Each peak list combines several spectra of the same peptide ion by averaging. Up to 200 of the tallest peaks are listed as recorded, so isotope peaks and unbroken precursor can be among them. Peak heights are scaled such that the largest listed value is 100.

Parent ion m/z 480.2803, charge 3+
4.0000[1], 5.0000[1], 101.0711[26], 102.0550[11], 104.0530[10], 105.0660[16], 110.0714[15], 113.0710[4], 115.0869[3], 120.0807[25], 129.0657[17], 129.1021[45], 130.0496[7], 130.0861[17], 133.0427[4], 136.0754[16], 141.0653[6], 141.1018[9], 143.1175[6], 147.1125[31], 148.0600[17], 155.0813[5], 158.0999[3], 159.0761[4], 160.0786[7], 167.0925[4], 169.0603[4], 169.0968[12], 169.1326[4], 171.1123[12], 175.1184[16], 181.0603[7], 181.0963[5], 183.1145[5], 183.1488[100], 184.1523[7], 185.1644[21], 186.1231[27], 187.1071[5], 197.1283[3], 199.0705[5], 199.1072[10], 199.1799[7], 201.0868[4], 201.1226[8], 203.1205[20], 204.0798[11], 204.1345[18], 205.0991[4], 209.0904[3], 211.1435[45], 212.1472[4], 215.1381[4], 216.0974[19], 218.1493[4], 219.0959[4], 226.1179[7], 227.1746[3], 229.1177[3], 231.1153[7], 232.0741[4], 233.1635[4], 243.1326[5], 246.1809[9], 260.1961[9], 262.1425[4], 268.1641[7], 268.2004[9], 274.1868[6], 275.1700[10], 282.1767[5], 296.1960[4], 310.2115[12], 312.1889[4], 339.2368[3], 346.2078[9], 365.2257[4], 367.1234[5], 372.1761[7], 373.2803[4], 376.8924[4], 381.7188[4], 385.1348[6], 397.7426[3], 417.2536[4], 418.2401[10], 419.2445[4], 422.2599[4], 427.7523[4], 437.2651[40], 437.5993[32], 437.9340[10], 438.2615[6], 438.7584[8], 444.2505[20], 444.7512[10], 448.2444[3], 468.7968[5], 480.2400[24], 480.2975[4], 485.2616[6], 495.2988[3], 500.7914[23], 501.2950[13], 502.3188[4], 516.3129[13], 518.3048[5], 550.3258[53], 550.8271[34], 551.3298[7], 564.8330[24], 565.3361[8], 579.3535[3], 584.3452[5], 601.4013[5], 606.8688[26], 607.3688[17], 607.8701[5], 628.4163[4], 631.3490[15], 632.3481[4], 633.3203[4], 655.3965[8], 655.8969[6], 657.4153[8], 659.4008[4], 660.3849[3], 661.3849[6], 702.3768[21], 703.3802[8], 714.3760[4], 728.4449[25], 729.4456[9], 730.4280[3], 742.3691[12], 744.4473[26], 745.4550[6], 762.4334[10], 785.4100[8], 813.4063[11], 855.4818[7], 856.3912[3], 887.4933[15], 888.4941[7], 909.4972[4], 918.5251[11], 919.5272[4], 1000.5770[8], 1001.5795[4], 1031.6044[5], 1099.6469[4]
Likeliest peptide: GAPIVIK(cm)ADGLAAGK (prob. 0.99)
Calculated mass: 1437.8191 Da; Intensity explained: 19%; Species: Escherichia coli; Residues whose order the peaks leave open: G1-A2, I4-K7, A8-D9, G10-L11
Explained peaks:
101.0711 a2
129.0657 b2
129.1021 y1-H2O
130.0861 y1-NH3
147.1125 y1
186.1231 y2-H2O
187.1071 y2-NH3
204.1345 y2
226.1179 b3
275.1700 y3
346.2078 y4
437.5993 y13^3+
437.9340 y13^3+ isotope
438.2615 y13^3+ 2nd isotope
516.3129 y6
702.3768 y8
703.3802 y8 isotope

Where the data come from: Species of origin: Escherichia coli. Which fragmentation method? HCD.